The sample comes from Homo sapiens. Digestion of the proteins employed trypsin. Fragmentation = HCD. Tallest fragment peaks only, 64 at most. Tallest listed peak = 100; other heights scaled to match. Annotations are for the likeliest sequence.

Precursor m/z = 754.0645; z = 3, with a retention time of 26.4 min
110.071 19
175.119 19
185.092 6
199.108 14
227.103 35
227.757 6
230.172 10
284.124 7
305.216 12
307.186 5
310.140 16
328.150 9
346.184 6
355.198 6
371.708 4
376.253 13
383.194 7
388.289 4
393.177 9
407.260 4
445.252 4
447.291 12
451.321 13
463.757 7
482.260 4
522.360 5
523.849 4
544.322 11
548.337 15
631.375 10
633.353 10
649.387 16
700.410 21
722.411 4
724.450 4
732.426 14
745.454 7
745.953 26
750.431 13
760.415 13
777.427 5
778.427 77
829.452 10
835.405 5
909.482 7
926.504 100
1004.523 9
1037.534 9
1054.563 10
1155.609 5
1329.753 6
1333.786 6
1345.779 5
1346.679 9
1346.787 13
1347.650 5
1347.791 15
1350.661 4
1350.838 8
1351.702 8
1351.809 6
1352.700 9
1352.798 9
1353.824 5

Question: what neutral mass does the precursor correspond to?
2259.172 Da [(m/z − 1.00728) × 3].

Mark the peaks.
175.119 y1; 346.184 y3; 445.252 y4; 544.322 y5; 700.410 y7; 829.452 y8; 926.504 y9; 463.757 y9++; 1054.563 y10; 1155.609 y11; 376.253 b1; 447.291 b2; 548.337 b3; 649.387 b4; 778.427 b5; 1004.523 b7; 909.482 y9-NH3; 1037.534 y10-NH3; 631.375 b4-H2O; 760.415 b5-H2O; 750.431 a5; 199.108 internal EP-CO; 227.103 internal EP; 284.124 internal PEG; 310.140 internal TEP-H2O; 328.150 internal TEP; 383.194 internal PEGV; 482.260 internal PEGVV; 305.216 cleaved tag

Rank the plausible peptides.
- (tmtpro)-AATTEPETTQPEGVVVNGR (0.99)

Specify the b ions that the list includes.
b1, b2, b3, b4, b5 and b7.

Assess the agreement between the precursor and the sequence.
Calculated m/z: 754.0629; error: +2.2 ppm.